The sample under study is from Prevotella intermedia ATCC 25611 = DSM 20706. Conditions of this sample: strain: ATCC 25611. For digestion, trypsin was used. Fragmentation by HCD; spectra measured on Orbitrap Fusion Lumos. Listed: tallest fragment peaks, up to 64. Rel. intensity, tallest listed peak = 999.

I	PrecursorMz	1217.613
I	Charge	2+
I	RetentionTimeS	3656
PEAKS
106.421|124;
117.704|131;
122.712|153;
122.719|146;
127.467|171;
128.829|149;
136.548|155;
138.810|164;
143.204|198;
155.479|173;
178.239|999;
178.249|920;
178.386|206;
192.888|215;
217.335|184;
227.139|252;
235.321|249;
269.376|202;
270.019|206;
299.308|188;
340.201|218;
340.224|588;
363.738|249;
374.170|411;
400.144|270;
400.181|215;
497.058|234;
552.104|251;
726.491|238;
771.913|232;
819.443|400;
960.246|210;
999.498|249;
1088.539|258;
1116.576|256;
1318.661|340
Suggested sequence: [+26.0157]-TVLIYGHYDVMPAEPFELWK, probability 30%
Explained peaks: b2+ (227.139); b3+ (340.224); int. EPF (374.170); y6+ (819.443); b9+ (1088.539); y9+ (1116.576); b11+ (1318.661)